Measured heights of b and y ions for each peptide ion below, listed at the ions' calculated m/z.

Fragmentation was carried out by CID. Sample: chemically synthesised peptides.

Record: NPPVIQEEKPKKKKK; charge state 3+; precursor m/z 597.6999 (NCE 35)
212.103 30 = b2
442.824 40 = y7^2
507.345 20 = y8^2
521.308 250 = b5
531.398 10 = y4
566.803 80 = b10^2
635.896 20 = y10^2
692.438 40 = y11^2
741.972 30 = y12^2
756.545 20 = y6
758.946 50 = b13^2
790.498 999 = y13^2
822.993 70 = b14^2
839.025 30 = y14^2
907.452 10 = b8

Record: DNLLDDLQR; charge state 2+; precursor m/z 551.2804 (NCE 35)
175.119 50 = y1
230.077 320 = b2
303.178 90 = y2
343.161 500 = b3
416.262 60 = y3
436.745 70 = y7^2
456.245 320 = b4
493.767 20 = y8^2
531.289 170 = y4
571.272 60 = b5
646.315 999 = y5
686.299 30 = b6
759.400 869 = y6
799.383 50 = b7
872.484 240 = y7
927.442 80 = b8

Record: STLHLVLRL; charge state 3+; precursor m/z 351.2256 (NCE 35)
189.087 102 = b2
250.681 20 = y4^2
307.223 71 = y5^2
326.195 71 = b6^2
375.753 51 = y6^2
401.287 102 = y3
432.295 999 = y7^2
482.819 82 = y8^2
500.355 41 = y4
613.440 31 = y5

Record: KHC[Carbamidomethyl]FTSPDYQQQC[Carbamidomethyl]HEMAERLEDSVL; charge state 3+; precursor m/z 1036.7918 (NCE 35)
632.774 33 = b10^2
674.308 33 = b5
696.804 67 = b11^2
714.843 133 = y12^2
760.833 67 = b12^2
761.340 133 = b6
831.457 166 = y7
840.848 133 = b13^2
858.393 67 = b7
909.378 233 = b14^2
922.917 100 = y15^2
960.500 666 = y8
973.420 433 = b8
1068.478 466 = y17^2
1074.938 133 = b17^2
1125.991 67 = y18^2
1136.483 67 = b9
1139.459 166 = b18^2
1162.577 200 = y10
1174.518 500 = y19^2
1218.034 333 = y20^2
1264.542 133 = b10
1268.558 366 = y21^2
1274.052 100 = b20^2
1291.620 166 = y11
1338.573 100 = b21^2
1342.092 566 = y22^2
1392.600 67 = b11
1396.087 100 = b22^2
1422.107 999 = y23^2
1428.679 100 = y12
1490.637 100 = y24^2
1588.709 67 = y13

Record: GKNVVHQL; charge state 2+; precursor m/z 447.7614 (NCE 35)
132.102 10 = y1
186.124 470 = b2
260.160 170 = y2
300.167 120 = b3
318.185 50 = b6^2
355.203 10 = y6^2
382.214 919 = b7^2
397.219 679 = y3
399.235 230 = b4
419.251 60 = y7^2
496.288 519 = y4
498.303 310 = b5
595.356 310 = y5
635.362 460 = b6
709.399 999 = y6
763.421 30 = b7

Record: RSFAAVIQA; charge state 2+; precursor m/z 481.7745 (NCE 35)
218.114 180 = y2
316.679 60 = b6^2
331.198 220 = y3
373.221 999 = b7^2
430.266 100 = y4
437.251 889 = b8^2
462.246 20 = b4
501.303 10 = y5
533.283 110 = b5
632.352 729 = b6
719.409 20 = y7
745.436 490 = b7

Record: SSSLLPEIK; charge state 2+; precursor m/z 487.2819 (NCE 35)
147.113 121 = y1
175.071 272 = b2
243.650 182 = y4^2
260.197 605 = y2
262.103 61 = b3
356.734 394 = y6^2
375.187 272 = b4
389.239 30 = y3
400.250 394 = y7^2
443.766 151 = y8^2
599.376 999 = y5
712.460 333 = y6
714.367 91 = b7
799.492 999 = y7
827.451 182 = b8